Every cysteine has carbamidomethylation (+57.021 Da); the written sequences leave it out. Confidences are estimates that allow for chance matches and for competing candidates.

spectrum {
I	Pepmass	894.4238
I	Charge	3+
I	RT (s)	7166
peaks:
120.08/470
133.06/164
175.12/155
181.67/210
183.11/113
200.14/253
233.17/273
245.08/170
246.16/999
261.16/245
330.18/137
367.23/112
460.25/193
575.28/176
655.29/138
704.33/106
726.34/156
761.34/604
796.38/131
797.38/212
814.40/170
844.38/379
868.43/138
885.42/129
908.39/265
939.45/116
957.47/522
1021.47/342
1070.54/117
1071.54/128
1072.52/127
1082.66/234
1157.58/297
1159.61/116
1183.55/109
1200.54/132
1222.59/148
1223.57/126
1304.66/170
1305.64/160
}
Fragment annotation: {"y2": 246.16, "y7": 761.34, "y9-CH4SO": 957.47, "immonium F": 120.08, "y8-CH4SO": 844.38, "y9": 1021.47, "y11-CH4SO": 1157.58, "internal LF-CO": 233.17, "y8": 908.39, "a2": 200.14, "internal LF": 261.16, "y4": 460.25, "y5": 575.28, "internal DE": 245.08, "y12-CH4SO": 1304.66, "b8": 814.40, "b7-NH3": 726.34, "y1": 175.12, "b6-NH3": 655.29, "b12": 1200.54, "b8-H2O": 796.38, "b10-NH3": 939.45, "y6": 704.33}
Match: QVTLDDAAAADELFSILM(+15.99)GEDVDAR (prob. 90%)
Modifications: oxidation on M18 | Monoisotopic mass: 2680.2538 Da | Precursor mass error: -1.6 ppm | Bond coverage: 10 of 24 | Taxon: Mycobacterium tuberculosis

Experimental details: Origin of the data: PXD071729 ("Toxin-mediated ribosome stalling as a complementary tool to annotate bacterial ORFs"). Taxonomy: Mycobacterium tuberculosis H37Rv. The protease here was trypsin. Instrument | Orbitrap Eclipse.